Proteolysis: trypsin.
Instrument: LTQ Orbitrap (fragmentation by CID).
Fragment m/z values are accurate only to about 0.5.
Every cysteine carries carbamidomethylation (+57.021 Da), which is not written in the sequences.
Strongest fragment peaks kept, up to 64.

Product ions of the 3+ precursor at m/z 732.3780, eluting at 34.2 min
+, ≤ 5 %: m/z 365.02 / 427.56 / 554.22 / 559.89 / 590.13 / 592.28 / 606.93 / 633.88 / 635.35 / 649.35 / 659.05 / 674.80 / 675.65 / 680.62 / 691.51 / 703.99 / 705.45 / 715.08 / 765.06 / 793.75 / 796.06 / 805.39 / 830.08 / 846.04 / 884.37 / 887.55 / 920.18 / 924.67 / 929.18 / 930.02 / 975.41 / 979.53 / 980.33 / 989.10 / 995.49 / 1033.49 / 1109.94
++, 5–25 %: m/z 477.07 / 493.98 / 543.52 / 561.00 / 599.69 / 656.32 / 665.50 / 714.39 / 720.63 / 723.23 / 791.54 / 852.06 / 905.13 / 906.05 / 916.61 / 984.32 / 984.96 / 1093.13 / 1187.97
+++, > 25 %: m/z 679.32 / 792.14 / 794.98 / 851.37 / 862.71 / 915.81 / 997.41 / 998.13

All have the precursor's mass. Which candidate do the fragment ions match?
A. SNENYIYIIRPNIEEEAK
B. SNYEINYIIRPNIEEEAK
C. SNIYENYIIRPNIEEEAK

Which one? B, SNYEINYIIRPNIEEEAK. b and y ions matched to peaks: 10 for A, 16 for B and 12 for C.

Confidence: 99%
Peak labels: 543.52 (y9++), 599.69 (y10++ +I), 656.32 (y11++ +I), 794.98 (y13++ +NY), 915.81 (y15++ +EI), 665.50 (y16+++ +Y), 365.02 (b3+ +SNY), 884.37 (b7+), 633.88 (b10++ +IIR), 851.37 (y14++ or b14-H2O++), 997.41 (b8+ or y16++)